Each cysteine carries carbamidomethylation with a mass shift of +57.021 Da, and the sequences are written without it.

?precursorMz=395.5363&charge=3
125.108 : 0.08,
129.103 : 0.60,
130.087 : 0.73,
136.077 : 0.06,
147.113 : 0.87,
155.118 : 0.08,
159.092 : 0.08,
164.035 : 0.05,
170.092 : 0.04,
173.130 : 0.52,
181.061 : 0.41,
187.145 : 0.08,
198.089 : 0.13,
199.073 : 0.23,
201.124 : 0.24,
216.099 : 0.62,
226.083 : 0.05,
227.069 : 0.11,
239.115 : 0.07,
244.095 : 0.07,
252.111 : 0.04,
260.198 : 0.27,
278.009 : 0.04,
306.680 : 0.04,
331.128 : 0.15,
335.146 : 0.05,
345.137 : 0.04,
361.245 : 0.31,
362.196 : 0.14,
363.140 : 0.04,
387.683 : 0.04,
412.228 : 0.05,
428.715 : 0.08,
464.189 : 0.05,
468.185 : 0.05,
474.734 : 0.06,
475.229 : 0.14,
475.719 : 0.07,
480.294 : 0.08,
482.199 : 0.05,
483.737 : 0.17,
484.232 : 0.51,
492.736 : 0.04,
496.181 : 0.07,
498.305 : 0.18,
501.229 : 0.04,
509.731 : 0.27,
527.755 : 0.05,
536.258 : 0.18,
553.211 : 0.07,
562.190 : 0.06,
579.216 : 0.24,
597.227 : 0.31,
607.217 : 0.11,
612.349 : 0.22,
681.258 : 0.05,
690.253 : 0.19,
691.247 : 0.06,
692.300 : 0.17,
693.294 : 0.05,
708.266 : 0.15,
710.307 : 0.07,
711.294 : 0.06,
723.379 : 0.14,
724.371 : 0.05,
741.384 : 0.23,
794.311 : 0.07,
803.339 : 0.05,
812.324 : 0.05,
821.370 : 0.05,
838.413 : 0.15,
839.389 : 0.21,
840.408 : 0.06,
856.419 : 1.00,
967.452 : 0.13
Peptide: LSQDENHTIK (0.99)
Modified residues: none
Chemical formula: C49H81N15O19
Monoisotopic mass: 1183.5833 Da
Precursor mass error: +3.2 ppm
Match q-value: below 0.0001
Neutral mass: 1183.587 Da
Interpreted peaks:
| m/z | ion |
|---|---|
| 147.113 | y1 |
| 260.198 | y2 |
| 361.245 | y3 |
| 498.305 | y4 |
| 612.349 | y5 |
| 306.680 | y5 2+ |
| 741.384 | y6 |
| 856.419 | y7 |
| 428.715 | y7 2+ |
| 536.258 | y9 2+ |
| 201.124 | b2 |
| 129.103 | y1-H2O |
| 130.087 | y1-NH3 |
| 480.294 | y4-H2O |
| 723.379 | y6-H2O |
| 724.371 | y6-NH3 |
| 362.196 | y6-H2O 2+ |
| 838.413 | y7-H2O |
| 839.389 | y7-NH3 |
| 967.452 | y8-NH3 |
| 483.737 | y8-H2O 2+ |
| 484.232 | y8-NH3 2+ |
| 173.130 | a2 |
| 198.089 | int SQ-H2O |
| 216.099 | int SQ |
| 239.115 | int HT |
| 244.095 | int QD |
| 252.111 | int NH |
| 331.128 | int SQD |
| 482.199 | int ENHT |
| 496.181 | int DENH |

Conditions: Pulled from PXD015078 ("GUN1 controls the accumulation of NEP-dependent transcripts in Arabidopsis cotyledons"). Taxonomy: Arabidopsis thaliana. Sample details: strain: Col-0; genotype: wild type; material: seedlings (cotyledons); treatment: none (no lincomycin); time: 6 days after sowing; extract: soluble protein fraction. The protein sample was treated with trypsin for digestion. The instrument was Q Exactive.